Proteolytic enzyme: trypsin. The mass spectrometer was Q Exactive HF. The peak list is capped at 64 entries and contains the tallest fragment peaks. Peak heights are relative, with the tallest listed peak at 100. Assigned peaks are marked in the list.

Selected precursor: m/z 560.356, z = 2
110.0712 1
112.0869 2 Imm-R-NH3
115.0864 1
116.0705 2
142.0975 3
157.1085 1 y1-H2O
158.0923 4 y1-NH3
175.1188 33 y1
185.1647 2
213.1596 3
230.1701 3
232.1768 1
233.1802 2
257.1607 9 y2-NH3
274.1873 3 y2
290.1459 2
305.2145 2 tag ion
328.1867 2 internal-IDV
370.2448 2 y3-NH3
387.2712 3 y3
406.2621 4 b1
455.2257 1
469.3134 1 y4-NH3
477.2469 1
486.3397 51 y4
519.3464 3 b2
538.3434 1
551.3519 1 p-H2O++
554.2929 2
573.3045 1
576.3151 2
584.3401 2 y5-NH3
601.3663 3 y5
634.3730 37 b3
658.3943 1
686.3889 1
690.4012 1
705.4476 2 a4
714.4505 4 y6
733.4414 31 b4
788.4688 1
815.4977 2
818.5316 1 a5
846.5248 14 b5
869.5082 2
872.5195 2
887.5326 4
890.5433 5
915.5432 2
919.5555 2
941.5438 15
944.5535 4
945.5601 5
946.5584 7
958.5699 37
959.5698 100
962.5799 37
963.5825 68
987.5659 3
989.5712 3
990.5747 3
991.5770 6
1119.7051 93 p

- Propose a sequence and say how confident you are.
  1. [TMTpro]-TIDVIVR, 0.99

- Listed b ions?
  b1, b2, b3, b4 and b5.